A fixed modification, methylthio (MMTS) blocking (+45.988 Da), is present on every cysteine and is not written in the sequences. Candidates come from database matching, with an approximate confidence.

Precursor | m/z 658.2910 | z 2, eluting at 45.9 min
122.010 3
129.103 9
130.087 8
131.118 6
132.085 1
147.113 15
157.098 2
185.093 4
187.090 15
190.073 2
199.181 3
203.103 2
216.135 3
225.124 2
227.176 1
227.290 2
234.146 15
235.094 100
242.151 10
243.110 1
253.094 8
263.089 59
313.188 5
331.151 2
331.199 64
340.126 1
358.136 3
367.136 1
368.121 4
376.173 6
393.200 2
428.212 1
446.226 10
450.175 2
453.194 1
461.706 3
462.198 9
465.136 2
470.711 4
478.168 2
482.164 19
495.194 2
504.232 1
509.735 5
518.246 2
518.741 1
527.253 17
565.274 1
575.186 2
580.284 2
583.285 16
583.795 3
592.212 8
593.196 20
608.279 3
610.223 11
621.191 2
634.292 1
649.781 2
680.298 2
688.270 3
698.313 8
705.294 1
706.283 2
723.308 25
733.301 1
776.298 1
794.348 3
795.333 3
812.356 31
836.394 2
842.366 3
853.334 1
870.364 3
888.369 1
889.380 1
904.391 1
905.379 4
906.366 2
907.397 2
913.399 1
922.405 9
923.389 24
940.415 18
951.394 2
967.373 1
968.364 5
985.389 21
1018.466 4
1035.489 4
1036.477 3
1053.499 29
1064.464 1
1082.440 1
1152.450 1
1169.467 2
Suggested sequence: CLLQNDHDPSK
Assignment confidence: very strong
Matched intensity: 80%
Measured neutral mass: 1314.567 Da
Cleavage: one end was not made by the enzyme
Residues whose order the peaks leave open: none
Peak identities: a1 at 122.01; y1-H2O at 129.10; y1-NH3 at 130.09; y1 at 147.11; int. PS-CO at 157.10; int. PS at 185.09; int. LL-CO at 199.18; y2-H2O at 216.14; int. LL at 227.18; y2 at 234.15; a2 at 235.09; int. LQ at 242.15; int. QN at 243.11; int. DH at 253.09; b2 at 263.09; y3-H2O at 313.19; y3 at 331.20; int. QND at 358.14; int. NDH at 367.14; int. DHD at 368.12; b3 at 376.17; y4-H2O at 428.21; y4 at 446.23; y8-H2O(2+) at 461.71; y8-NH3(2+) at 462.20; y8(2+) at 470.71; int. NDHD at 482.16; int. QNDH at 495.19; b4 at 504.23; y9-H2O(2+) at 518.25; y9-NH3(2+) at 518.74; y9(2+) at 527.25; y5-H2O at 565.27; y5 at 583.29; y10(2+) at 583.80; prec-NH3(2+) at 649.78; y6-H2O at 680.30; y6 at 698.31; b6 at 733.30; y7-H2O at 794.35; y7-NH3 at 795.33; y7 at 812.36; a7 at 842.37; b7-NH3 at 853.33; b7 at 870.36; y8-H2O at 922.41; y8-NH3 at 923.39; y8 at 940.42; b8-H2O at 967.37; b8-NH3 at 968.36; b8 at 985.39; y9-H2O at 1035.49; y9-NH3 at 1036.48; y9 at 1053.50; b9 at 1082.44; b10-NH3 at 1152.45; b10 at 1169.47

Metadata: This one is from Arabidopsis thaliana. Recorded for this sample: strain: Col-0; material: seedlings, 7-day-old; extract: streptavidin pull-down of biotinylated proteins, on-bead trypsin digest. The protease used was trypsin. Instrument used: Orbitrap Exploris 480. Fragmentation used: HCD.